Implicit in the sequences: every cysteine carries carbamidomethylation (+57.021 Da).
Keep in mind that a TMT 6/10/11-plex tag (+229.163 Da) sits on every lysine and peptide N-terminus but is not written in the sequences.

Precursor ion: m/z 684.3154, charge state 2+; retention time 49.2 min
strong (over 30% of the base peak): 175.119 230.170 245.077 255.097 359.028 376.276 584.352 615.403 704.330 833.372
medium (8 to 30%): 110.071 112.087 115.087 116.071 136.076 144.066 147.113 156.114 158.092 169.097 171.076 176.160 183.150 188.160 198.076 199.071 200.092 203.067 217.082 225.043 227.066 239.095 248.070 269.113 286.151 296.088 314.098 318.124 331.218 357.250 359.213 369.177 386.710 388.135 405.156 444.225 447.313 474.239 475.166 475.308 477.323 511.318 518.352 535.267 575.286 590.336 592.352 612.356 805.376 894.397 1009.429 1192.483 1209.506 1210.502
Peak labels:
175.119  y1
535.267  y4
894.397  y7
1009.429  y8
359.213  b1
474.239  b2
575.286  b3
704.330  b4
833.372  b5
158.092  y1-NH3
318.124  y2-NH3
405.156  y3-NH3
331.218  a1
805.376  a5
475.166  int. DTEE
112.087  Imm-R-NH3
230.170  intact tag
Peptide: EDTEEISCR (0.90)
Modifications: only the fixed ones | Molecular formula: C51[13C]4H91N14[15N]O23S | Theoretical neutral mass: 1366.6237 Da | Error: -5.5 ppm | Intensity explained: 36% | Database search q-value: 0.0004 | Observed mass: 1366.616 Da

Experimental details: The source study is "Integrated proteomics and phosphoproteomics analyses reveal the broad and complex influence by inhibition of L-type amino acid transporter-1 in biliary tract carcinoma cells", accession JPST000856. Sampled organism(s): Homo sapiens. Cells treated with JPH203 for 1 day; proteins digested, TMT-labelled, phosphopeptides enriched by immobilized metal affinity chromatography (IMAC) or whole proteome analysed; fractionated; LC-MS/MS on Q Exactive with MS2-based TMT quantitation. Sample conditions: strain: KKU-100; material: biliary tract cancer cells; extract: whole proteome. The proteins were cleaved with trypsin. Acquisition was done on Q Exactive.